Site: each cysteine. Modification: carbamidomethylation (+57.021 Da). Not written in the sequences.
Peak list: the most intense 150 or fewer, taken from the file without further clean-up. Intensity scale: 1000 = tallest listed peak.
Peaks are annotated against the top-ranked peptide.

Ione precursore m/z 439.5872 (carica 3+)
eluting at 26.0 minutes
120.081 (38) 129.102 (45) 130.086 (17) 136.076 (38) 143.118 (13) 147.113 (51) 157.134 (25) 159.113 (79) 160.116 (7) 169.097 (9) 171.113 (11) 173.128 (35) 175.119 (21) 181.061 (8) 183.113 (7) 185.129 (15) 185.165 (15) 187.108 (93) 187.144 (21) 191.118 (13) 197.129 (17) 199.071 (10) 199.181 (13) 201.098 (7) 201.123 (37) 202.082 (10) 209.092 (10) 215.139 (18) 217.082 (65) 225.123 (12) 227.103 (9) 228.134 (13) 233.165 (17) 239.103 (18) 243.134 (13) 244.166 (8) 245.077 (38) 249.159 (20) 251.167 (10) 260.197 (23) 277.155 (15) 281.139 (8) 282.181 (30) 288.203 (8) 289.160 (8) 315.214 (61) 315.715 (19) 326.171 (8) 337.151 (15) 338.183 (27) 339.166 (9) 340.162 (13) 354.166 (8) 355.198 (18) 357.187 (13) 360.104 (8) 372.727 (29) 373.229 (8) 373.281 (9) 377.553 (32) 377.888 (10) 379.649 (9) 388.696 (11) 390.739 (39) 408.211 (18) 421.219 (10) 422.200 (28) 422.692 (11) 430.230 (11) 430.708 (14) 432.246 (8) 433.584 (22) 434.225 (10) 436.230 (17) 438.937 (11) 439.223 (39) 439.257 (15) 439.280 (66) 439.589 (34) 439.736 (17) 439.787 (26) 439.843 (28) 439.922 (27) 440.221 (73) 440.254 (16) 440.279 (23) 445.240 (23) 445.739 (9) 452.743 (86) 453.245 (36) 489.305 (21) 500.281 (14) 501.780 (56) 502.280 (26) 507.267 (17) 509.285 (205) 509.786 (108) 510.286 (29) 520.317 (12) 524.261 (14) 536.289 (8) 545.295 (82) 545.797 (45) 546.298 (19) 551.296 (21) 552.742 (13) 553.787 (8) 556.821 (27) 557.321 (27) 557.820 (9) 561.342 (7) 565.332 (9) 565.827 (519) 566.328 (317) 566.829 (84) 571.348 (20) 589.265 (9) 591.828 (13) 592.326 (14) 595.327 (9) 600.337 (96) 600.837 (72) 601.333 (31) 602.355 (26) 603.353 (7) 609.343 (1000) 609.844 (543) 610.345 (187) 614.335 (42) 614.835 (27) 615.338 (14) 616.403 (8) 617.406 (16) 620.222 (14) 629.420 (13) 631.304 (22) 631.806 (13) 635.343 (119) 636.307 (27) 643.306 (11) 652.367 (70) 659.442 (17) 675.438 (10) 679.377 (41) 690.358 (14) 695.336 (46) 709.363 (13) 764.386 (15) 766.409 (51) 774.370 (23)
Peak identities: 147.113 is y1 +K, 260.197 is y2 +L, 629.420 is y5 +GRR, 315.214 is y5++, 372.727 is y6++ +D, 452.743 is y7++ +C, 509.285 is y8++ +L, 565.827 is y9++ +L, 377.553 is y9+++, 609.343 is y10++ +S, 187.108 is b2 +VS, 129.102 is y1-H2O, 130.086 is y1-NH3, 500.281 is y8-H2O++, 556.821 is y9-H2O++, 600.337 is y10-H2O++, 169.097 is b2-H2O, 282.181 is b3-H2O, 159.113 is a2, 433.584 is prec-H2O+++, 439.589 is prec+++, 173.128 is internal-SL-CO, 183.113 is internal-SL-H2O, 201.123 is internal-SL, 160.116 is a2 13C, 315.715 is y5++ 13C, 373.229 is y6++ 13C, 377.888 is y9+++ 13C, 453.245 is y7++ 13C, 509.786 is y8++ 13C, 510.286 is y8++ 13C2, 557.321 is y9-H2O++ 13C, 557.820 is y9-H2O++ 13C2, 566.328 is y9++ 13C, 566.829 is y9++ 13C2, 600.837 is y10-H2O++ 13C, 601.333 is y10-H2O++ 13C2, 609.844 is y10++ 13C, 610.345 is y10++ 13C2
Best hit: VSLLCDGRRLK [99%]
PTMs: only the fixed ones; Molecular formula: C55H101N19O16S; Theoretical neutral mass: 1315.7394 Da; Precursor error: +0.3 ppm; Backbone bonds with an ion: 8 of 10

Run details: Recorded for this sample: run type: standard. MS2 fragmentation method: HCD. The sample consists of synthetic peptides.